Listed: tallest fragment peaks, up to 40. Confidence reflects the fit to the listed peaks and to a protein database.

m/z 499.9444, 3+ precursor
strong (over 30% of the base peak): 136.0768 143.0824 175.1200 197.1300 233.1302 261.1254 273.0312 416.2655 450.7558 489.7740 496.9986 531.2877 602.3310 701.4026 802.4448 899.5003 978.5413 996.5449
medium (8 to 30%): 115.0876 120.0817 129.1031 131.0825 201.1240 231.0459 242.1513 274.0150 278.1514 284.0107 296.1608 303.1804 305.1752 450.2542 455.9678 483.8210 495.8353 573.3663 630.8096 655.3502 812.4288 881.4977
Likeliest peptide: AAVPYPPTVADLQR
Match confidence: near certain
Calculated monoisotopic mass: 1496.7987 Da | Precursor mass error: +8.4 ppm | Matched intensity: 78% | Cleavages seen: 11 of 13 | Neutral mass: 1496.811 Da | Residues whose order the peaks leave open: P4-Y5
Identified fragments:
  115.0876 a2
  136.0768 imm Y
  143.0824 b2
  175.1200 y1
  197.1300 int VP
  201.1240 int TV
  233.1302 int PY-28
  242.1513 b3
  261.1254 int PY
  278.1514 int PPT-18
  296.1608 int PPT
  303.1804 y2
  416.2655 y3
  450.2542 y8^2
  489.7740 y9-18^2
  531.2877 y4
  602.3310 y5
  655.3502 int PYPPTV
  701.4026 y6
  802.4448 y7
  881.4977 y8-18
  899.5003 y8
  978.5413 y9-18
  996.5449 y9

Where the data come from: Biological source: Homo sapiens. Proteins were cut into peptides with trypsin. Ion dissociation was performed by HCD.